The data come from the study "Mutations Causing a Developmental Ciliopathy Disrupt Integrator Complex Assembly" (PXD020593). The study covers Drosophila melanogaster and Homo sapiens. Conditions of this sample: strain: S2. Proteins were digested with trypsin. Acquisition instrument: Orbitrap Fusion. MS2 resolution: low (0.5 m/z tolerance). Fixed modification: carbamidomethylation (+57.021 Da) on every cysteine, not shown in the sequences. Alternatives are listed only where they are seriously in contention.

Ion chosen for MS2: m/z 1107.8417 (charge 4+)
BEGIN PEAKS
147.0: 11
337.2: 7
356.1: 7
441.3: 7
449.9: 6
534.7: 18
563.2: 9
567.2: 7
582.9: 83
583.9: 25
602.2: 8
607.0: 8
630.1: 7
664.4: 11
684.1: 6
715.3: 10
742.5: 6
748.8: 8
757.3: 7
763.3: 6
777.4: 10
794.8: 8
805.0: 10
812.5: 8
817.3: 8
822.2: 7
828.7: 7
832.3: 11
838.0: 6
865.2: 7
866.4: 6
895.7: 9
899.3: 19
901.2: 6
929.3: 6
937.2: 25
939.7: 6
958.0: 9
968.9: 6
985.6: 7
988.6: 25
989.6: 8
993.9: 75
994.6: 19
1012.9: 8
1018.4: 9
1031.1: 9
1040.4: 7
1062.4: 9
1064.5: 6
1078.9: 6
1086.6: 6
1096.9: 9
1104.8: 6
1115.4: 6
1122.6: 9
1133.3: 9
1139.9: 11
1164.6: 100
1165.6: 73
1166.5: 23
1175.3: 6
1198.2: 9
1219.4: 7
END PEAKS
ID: HPTHPEIRQTPLPEYPGQIIHIDIYSTERHLVLTAIDK (0.90)
Matched intensity: 16%
Backbone bonds with an ion: 7 of 37
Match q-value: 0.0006
Source protein: RNA-directed DNA polymerase (pol, Q967S6)
Location: 804-841
Taxon: Drosophila melanogaster
Order taken from the database: H1-I7, R8-E14, P16-I19, I22-D37
Identified fragments:
BEGIN PEAKS
147.0: 11 y1
337.2: 7 unassigned
356.1: 7 unassigned
441.3: 7 unassigned
449.9: 6 unassigned
534.7: 18 unassigned
563.2: 9 unassigned
567.2: 7 unassigned
582.9: 83 unassigned
583.9: 25 unassigned
602.2: 8 unassigned
607.0: 8 unassigned
630.1: 7 unassigned
664.4: 11 unassigned
684.1: 6 unassigned
715.3: 10 unassigned
742.5: 6 unassigned
748.8: 8 unassigned
757.3: 7 unassigned
763.3: 6 unassigned
777.4: 10 unassigned
794.8: 8 unassigned
805.0: 10 unassigned
812.5: 8 b7
817.3: 8 b14^2
822.2: 7 unassigned
828.7: 7 unassigned
832.3: 11 unassigned
838.0: 6 unassigned
865.2: 7 unassigned
866.4: 6 unassigned
895.7: 9 unassigned
899.3: 19 b15^2
901.2: 6 unassigned
929.3: 6 unassigned
937.2: 25 unassigned
939.7: 6 unassigned
958.0: 9 unassigned
968.9: 6 unassigned
985.6: 7 unassigned
988.6: 25 unassigned
989.6: 8 unassigned
993.9: 75 y17^2
994.6: 19 unassigned
1012.9: 8 unassigned
1018.4: 9 unassigned
1031.1: 9 unassigned
1040.4: 7 unassigned
1062.4: 9 y18^2
1064.5: 6 unassigned
1078.9: 6 unassigned
1086.6: 6 unassigned
1096.9: 9 b19^2
1104.8: 6 unassigned
1115.4: 6 unassigned
1122.6: 9 unassigned
1133.3: 9 unassigned
1139.9: 11 unassigned
1164.6: 100 unassigned
1165.6: 73 unassigned
1166.5: 23 unassigned
1175.3: 6 unassigned
1198.2: 9 unassigned
1219.4: 7 unassigned
END PEAKS